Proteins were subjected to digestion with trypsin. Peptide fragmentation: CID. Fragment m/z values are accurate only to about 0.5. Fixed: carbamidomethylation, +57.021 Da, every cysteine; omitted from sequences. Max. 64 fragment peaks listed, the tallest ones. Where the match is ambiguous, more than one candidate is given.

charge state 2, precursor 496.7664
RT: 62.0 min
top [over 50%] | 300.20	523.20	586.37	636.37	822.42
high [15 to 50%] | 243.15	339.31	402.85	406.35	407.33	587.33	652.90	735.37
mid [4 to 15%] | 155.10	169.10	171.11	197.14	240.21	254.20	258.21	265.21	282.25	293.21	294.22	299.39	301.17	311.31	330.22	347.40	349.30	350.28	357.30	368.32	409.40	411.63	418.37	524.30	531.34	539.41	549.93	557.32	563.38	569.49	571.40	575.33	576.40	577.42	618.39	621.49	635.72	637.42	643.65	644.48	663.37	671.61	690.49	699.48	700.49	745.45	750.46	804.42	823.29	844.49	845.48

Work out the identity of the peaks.
349.30  y3
523.20  y5
636.37  y6
735.37  y7
368.32  y7++
822.42  y8
411.63  y8++
171.11  b2
258.21  b3
357.30  b4
557.32  b6
644.48  b7
618.39  y6-H2O
804.42  y8-H2O
402.85  y8-H2O++
240.21  b3-H2O
339.31  b4-H2O
539.41  b6-H2O
524.30  y5 iso1
637.42  y6 iso1
823.29  y8 iso1

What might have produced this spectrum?
1) GLSVLSSSDK (confidence 99%)

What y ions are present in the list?
y3, y5, y6, y7 and y8.

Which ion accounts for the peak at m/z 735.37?
The peak at m/z 735.37 is assigned to y7, which represents the last 7 residues (VLSSSDK), charge 1+.